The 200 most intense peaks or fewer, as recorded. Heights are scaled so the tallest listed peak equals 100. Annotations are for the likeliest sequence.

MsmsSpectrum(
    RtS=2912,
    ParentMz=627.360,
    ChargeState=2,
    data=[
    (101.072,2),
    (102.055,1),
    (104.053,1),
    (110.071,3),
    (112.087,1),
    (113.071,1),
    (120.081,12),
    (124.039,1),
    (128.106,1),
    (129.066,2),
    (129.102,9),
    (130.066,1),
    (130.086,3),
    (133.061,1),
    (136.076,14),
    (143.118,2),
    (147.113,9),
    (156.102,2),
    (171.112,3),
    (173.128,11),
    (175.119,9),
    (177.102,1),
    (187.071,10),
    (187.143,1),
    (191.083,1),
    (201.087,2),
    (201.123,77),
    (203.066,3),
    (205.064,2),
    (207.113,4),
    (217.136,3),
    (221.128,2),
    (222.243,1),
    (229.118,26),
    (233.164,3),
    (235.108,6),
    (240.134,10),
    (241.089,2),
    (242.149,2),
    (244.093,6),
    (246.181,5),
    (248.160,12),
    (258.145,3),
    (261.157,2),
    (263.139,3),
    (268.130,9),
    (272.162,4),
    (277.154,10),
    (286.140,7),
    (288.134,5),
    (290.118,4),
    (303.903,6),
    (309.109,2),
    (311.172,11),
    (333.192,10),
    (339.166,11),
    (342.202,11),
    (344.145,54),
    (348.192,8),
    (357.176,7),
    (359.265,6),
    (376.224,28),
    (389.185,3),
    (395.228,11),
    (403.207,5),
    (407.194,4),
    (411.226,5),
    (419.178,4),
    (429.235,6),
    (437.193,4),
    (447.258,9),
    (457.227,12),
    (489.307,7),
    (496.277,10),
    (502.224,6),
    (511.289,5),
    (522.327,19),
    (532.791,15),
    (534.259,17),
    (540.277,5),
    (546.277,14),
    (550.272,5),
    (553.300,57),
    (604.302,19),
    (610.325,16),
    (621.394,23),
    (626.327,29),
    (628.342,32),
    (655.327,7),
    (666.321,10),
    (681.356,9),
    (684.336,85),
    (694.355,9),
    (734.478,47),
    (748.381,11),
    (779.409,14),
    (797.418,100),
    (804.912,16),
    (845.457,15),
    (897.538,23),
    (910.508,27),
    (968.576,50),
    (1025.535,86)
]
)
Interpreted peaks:
m/z 147.113: y1
m/z 246.181: y2
m/z 359.265: y3
m/z 522.327: y4
m/z 621.394: y5
m/z 734.478: y6
m/z 897.538: y7
m/z 968.576: y8
m/z 187.071: b2
m/z 286.140: b3
m/z 357.176: b4
m/z 129.102: y1-H2O
m/z 130.086: y1-NH3
m/z 268.130: b3-H2O
m/z 339.166: b4-H2O
m/z 502.224: b5-H2O
m/z 102.055: a1
m/z 258.145: a3
m/z 348.192: internal AYL
m/z 376.224: internal YLV
m/z 447.258: internal VAYL
m/z 489.307: internal LVYL
m/z 136.076: imm Y
Best hit: EGVAYLVYLVK
Reliability: firm, 99%
Modifications: none
Elemental formula: C61H96N12O16
Calculated mass: 1252.7067 Da
Matched intensity: 24%
Bonds covered: 9 of 10
From protein: Uncharacterized protein (PPAR00522_LOCUS12654, A0A7S0YFB7)
Position in protein: 1-11
Measured neutral mass: 1252.705 Da
Order not fixed by the main ion series: E1-G2

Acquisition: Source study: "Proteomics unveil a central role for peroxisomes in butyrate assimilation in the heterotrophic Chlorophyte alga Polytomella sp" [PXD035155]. Sample source (organism): Polytomella sp. SAG 198.80. Conditions of this sample: strain: SAG 198.80; material: cells; medium: HAP medium with acetate (1 gC/L); time: exponential growth phase. The digestion used trypsin. These spectra were measured on Q Exactive HF.